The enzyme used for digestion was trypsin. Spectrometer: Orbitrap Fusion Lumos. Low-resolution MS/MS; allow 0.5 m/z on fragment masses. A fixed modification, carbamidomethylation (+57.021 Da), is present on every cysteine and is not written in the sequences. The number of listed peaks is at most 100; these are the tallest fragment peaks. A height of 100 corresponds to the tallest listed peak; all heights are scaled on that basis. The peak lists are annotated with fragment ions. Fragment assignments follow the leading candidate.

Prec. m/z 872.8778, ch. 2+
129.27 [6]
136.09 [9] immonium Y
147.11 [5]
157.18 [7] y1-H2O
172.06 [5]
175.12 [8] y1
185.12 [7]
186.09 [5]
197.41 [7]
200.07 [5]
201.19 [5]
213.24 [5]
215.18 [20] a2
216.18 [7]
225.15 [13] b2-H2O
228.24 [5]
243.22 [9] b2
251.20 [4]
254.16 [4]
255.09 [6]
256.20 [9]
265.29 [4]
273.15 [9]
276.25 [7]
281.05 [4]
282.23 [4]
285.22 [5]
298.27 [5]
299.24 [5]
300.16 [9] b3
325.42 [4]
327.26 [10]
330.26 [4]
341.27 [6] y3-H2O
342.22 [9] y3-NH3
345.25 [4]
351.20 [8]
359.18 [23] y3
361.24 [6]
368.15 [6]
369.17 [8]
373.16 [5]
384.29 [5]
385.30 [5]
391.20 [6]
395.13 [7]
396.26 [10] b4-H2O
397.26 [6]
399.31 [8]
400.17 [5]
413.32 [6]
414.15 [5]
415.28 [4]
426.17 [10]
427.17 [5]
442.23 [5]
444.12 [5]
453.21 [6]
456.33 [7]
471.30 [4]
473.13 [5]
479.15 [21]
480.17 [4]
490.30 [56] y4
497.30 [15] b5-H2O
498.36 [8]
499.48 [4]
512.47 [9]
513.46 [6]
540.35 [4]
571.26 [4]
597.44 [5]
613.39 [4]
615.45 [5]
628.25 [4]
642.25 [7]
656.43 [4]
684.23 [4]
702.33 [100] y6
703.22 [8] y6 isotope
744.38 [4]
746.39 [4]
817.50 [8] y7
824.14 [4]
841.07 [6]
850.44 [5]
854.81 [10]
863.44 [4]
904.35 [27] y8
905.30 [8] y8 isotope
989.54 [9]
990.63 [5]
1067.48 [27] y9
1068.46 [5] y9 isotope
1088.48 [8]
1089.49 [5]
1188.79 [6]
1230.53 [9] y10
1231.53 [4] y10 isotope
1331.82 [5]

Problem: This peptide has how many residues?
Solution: It contains 15 residues.

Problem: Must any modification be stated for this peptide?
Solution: The answer is no.

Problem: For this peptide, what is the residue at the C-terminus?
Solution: The residue is arginine (R).

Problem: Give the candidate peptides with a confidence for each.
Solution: {"ELGNTYYSDPDMPSR": 0.99}